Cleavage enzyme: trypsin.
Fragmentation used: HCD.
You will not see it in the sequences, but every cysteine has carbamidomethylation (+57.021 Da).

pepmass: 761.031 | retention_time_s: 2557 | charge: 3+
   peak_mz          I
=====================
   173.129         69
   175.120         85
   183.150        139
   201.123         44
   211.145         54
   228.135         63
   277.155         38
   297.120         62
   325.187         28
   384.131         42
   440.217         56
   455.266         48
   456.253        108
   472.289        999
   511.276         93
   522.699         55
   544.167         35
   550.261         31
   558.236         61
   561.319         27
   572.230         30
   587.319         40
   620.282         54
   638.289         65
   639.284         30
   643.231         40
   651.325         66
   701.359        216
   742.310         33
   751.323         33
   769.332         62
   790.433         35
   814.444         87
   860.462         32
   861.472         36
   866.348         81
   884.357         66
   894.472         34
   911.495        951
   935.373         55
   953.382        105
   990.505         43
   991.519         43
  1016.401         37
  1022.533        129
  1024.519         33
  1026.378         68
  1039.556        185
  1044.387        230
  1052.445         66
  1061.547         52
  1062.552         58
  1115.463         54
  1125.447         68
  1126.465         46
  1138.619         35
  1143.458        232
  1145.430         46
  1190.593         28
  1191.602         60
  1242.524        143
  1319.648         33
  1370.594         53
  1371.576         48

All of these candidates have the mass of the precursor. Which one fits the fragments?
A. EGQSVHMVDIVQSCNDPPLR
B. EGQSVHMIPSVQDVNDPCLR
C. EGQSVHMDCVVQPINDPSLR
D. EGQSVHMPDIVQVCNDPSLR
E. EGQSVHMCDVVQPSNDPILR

Candidate C. Ion types: b and y; matched: 3 for A, 3 for B, 18 for C, 6 for D and 14 for E.

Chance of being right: 0.99
Fragment annotation: 175.120 y1 | 472.289 y4 | 587.319 y5 | 701.359 y6 | 814.444 y7 | 911.495 y8 | 456.253 y8(2+) | 1039.556 y9 | 1138.619 y10 | 638.289 b6 | 769.332 b7 | 884.357 b8 | 1044.387 b9 | 522.699 b9(2+) | 1143.458 b10 | 572.230 b10(2+) | 1242.524 b11 | 1370.594 b12 | 455.266 y4-NH3 | 228.135 y4-NH3(2+) | 894.472 y8-NH3 | 1022.533 y9-NH3 | 511.276 y9-H2O(2+) | 297.120 b3-H2O | 620.282 b6-H2O | 751.323 b7-H2O | 866.348 b8-H2O | 1026.378 b9-H2O | 1125.447 b10-H2O | 1016.401 a9 | 1115.463 a10 | 173.129 internal-SL-CO | 183.150 internal-PI-CO | 201.123 internal-SL | 211.145 internal-PI | 325.187 internal-VQP | 440.217 internal-PIND | 544.167 internal-HMDC